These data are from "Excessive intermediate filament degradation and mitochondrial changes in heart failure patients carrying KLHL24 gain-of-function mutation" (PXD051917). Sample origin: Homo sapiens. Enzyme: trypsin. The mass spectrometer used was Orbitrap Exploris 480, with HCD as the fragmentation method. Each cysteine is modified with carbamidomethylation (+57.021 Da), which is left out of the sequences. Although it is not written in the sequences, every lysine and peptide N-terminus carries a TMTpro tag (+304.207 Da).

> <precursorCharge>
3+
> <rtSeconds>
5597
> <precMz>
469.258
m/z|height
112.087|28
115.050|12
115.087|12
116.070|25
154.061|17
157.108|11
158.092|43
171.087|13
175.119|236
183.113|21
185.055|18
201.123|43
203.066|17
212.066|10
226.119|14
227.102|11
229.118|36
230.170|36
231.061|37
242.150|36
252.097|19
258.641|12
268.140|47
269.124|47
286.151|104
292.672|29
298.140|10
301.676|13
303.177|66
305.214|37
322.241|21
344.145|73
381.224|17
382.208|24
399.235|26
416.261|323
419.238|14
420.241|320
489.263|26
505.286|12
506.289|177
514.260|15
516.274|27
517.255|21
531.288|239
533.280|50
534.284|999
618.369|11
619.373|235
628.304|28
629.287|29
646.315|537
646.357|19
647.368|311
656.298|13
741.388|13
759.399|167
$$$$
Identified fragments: 534.284 b2; 646.315 y5; 416.261 y3; 420.241 b1; 647.368 b3; 531.288 y4; 175.119 y1; 619.373 a3; 506.289 a2; 759.399 y6; 286.151 y2-NH3; 344.145 int. LDD; 303.177 y2; 158.092 y1-NH3; 201.123 int. LD-CO; 305.214 intact tag; 231.061 int. DD; 229.118 int. LD; 242.150 int. LQ; 629.287 y5-NH3; 112.087 immonium R-NH3; 628.304 y5-H2O; 516.274 b2-H2O; 399.235 y3-NH3; 517.255 b2-NH3; 203.066 int. DD-CO; 514.260 y4-NH3; 741.388 y6-H2O; 157.108 y1-H2O
Candidates, best first:
1. DNLLDDLQR, almost certain
Mods: only the fixed ones
Chemical formula: C53[13C]7H101N15[15N]2O21
Monoisotopic mass: 1404.7533 Da
Cleavages seen: 8 of 8
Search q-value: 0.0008
Neutral mass: 1404.752 Da
Order not shown by the fragments: none